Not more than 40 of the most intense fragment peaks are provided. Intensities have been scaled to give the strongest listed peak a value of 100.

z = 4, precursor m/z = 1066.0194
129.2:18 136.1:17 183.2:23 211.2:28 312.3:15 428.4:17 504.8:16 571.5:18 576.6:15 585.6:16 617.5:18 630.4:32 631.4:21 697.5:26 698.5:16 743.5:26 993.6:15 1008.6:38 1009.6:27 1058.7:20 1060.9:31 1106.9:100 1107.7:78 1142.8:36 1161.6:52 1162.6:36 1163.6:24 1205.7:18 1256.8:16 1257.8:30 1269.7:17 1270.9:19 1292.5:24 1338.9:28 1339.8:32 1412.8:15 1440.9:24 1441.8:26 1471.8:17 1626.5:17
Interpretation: ISGLGGMKPNTLVLGFYDDAPPQDHFLTDPAFSEPAEGTR
Estimated probability: 90%
Next best: nothing close
Elemental formula: C191H286N48O61S
Calculated monoisotopic mass: 4260.0474 Da
Bonds covered: 9 of 39
Protein: Solute carrier family 12 member 9 (Slc12a9, Q99MR3)
Position in protein: 616-655
Measured neutral mass: 4260.048 Da
Marked peaks:
m/z 1106.9: y20(2+)
m/z 1161.6: y11
m/z 1162.6: y11+i
m/z 630.4: y6
m/z 1338.9: y24(2+)
m/z 1440.9: y26(2+)
m/z 183.2: b2-18
m/z 428.4: b5
m/z 136.1: imm Y
m/z 585.6: b12(2+)
m/z 1256.8: y23(2+)
m/z 993.6: y9

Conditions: Sampled organism(s): Mus musculus. The study maps proteins that bind the glutamate receptor delta-1 (GluD1) at developing synapses, to explain how it organises inhibitory synapses. GluD1 was immunoprecipitated from synaptic membrane fractions of postnatal day 15 mouse brains in three independent replicates, each compared with a control pull-down using total rabbit IgG. Experimental condition: strain: Swiss; material: brain synaptic membrane fraction; time: postnatal day 15; extract: immunoprecipitation, on-bead tryptic digest. Digestion: trypsin. Fragmentation by HCD; spectra measured on Orbitrap Fusion Lumos. Fragment masses are of low resolution, good to about 0.5 m/z.